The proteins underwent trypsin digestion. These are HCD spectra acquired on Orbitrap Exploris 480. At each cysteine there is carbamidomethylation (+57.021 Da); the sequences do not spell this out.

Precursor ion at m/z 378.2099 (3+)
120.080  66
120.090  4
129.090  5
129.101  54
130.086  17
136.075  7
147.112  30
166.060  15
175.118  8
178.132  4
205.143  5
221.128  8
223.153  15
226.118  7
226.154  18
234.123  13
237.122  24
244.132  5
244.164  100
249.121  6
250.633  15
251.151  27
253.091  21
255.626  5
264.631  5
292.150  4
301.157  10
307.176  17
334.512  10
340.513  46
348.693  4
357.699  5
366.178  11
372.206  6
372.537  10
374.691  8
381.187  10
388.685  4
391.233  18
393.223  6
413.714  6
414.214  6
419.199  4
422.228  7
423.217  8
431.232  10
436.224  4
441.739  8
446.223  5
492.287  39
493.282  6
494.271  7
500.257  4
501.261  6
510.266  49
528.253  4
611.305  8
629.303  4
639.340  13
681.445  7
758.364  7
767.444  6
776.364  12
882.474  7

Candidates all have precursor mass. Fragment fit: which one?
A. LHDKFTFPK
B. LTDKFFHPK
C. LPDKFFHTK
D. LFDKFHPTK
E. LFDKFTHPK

Option A. b and y ions that find a matching peak: 12 for A, 3 for B, 2 for C, 2 for D and 3 for E.

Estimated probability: 99%
Interpreted peaks:
m/z 147.112: y1
m/z 244.164: y2
m/z 391.233: y3
m/z 492.287: y4
m/z 639.340: y5
m/z 767.444: y6
m/z 882.474: y7
m/z 441.739: y7++
m/z 510.266: y8++
m/z 340.513: y8+++
m/z 251.151: b2
m/z 366.178: b3
m/z 494.271: b4
m/z 129.101: y1-H2O
m/z 130.086: y1-NH3
m/z 226.154: y2-H2O
m/z 501.261: y8-H2O++
m/z 436.224: b7-H2O++
m/z 223.153: a2
m/z 372.206: precursor-H2O+++
m/z 372.537: precursor-NH3+++
m/z 221.128: FT-CO internal
m/z 249.121: FT internal
m/z 253.091: HD internal
m/z 381.187: HDK internal
m/z 528.253: HDKF internal
m/z 120.080: F immonium